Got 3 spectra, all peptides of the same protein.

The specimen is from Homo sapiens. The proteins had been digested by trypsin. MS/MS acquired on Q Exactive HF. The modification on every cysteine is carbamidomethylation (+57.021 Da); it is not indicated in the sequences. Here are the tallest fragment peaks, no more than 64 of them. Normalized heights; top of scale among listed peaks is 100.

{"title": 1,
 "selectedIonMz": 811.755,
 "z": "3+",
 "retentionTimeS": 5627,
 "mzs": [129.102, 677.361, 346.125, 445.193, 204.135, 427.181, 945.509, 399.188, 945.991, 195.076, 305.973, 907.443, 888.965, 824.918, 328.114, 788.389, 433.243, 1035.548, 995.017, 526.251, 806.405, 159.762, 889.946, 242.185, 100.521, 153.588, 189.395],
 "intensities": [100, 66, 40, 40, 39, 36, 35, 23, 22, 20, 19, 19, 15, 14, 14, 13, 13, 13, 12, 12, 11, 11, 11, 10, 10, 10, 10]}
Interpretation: ETDVVLKVDAQEAKTEPFTQGK
Match confidence: 0.99
Close rivals: nothing close
Ion assignments:
m/z 204.135: y2+
m/z 433.243: y4+
m/z 677.361: y6+
m/z 806.405: y7+
m/z 907.443: y8+
m/z 1035.548: y9+
m/z 824.918: y15++
m/z 888.965: y16++
m/z 945.509: y17++
m/z 995.017: y18++
m/z 346.125: b3+
m/z 445.193: b4+
m/z 129.102: y1-H2O+
m/z 788.389: y7-H2O+
m/z 328.114: b3-H2O+
m/z 427.181: b4-H2O+
m/z 526.251: b5-H2O+
m/z 242.185: int(LK)

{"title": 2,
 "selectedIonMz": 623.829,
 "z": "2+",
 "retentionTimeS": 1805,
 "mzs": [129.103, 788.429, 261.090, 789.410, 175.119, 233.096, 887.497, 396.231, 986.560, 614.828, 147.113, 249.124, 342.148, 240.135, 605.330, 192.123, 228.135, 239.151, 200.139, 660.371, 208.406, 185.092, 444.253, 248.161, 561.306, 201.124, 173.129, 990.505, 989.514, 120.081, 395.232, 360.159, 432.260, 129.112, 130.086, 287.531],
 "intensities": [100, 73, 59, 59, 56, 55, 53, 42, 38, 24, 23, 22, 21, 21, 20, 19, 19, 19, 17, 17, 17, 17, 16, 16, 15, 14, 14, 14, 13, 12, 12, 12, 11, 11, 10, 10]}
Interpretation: EMVVQVEREK
Match confidence: 0.99
Close rivals: nothing close
Ion assignments:
m/z 147.113: y1+
m/z 432.260: y3+
m/z 561.306: y4+
m/z 660.371: y5+
m/z 788.429: y6+
m/z 887.497: y7+
m/z 444.253: y7++
m/z 986.560: y8+
m/z 261.090: b2+
m/z 360.159: b3+
m/z 129.103: y1-H2O+
m/z 130.086: y1-NH3+
m/z 342.148: b3-H2O+
m/z 233.096: a2+
m/z 614.828: precursor-H2O++
m/z 200.139: int(VQ-CO)
m/z 228.135: int(VQ)

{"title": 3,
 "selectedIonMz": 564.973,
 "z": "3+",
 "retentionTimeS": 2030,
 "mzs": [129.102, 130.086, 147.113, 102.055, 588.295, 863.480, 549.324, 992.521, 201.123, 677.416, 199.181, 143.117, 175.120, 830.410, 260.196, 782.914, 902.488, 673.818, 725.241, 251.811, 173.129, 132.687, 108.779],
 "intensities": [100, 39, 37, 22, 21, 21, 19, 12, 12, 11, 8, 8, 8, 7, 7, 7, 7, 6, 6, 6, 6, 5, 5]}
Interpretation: KGLSSDLEGEKTTSLK
Match confidence: 0.99
Close rivals: nothing close
Ion assignments:
m/z 147.113: y1+
m/z 260.196: y2+
m/z 549.324: y5+
m/z 677.416: y6+
m/z 863.480: y8+
m/z 992.521: y9+
m/z 782.914: y15++
m/z 588.295: b6+
m/z 129.102: y1-H2O+
m/z 130.086: y1-NH3+
m/z 173.129: int(LS-CO)
m/z 201.123: int(LS)
m/z 102.055: imm. E

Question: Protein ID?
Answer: A-kinase anchor protein 12 (AKAP12, Q02952).